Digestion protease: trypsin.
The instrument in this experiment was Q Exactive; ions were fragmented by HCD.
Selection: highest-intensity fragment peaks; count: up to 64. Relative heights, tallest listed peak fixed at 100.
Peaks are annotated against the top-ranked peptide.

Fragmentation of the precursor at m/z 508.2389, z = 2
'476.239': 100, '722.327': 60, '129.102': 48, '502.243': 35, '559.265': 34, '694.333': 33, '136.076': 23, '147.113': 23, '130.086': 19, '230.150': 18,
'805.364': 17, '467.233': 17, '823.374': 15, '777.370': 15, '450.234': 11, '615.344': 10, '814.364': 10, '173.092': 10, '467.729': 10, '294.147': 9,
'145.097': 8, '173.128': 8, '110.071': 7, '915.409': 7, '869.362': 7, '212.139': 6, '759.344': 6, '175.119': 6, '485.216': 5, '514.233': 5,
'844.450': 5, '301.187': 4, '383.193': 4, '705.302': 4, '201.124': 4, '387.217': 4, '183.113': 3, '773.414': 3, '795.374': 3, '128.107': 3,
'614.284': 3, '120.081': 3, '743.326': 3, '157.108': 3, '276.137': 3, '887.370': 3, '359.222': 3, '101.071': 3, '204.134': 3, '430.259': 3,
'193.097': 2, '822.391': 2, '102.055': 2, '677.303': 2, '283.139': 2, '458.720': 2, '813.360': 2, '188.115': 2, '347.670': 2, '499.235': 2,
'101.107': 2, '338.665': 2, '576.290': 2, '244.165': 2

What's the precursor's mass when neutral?
That works out to 1014.463 Da: (m/z − 1.00728) × 2.

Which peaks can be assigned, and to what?
y1 +K 147.113
y2 +M[Oxidation] 294.147
y4 +GY 514.233
b3 +RMV 387.217
b4 +D 502.243
b5 +G 559.265
b6 +Y 722.327
b7 +M[Oxidation] 869.362
y1-H2O 129.102
y1-NH3 130.086
y2-CH4SO 230.150
y2-H2O 276.137
y4-CH4SO 450.234
y7-CH4SO 795.374
b4-NH3 485.216
b6-NH3 705.302
b7-CH4SO 805.364
a3 359.222
a6 694.333
p-CH4SO++ 476.239
p-H2O++ 499.235
immonium K 101.107
immonium Y 136.076

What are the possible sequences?
RMVDGYM[Oxidation]K
Estimated confidence: 99%

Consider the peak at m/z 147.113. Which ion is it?
m/z 147.113 is identified as y1, representing the last residue (K), charge 1+.

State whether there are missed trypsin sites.
1, on the C-terminal side of R1.

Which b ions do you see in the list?
b3, b4, b5, b6 and b7.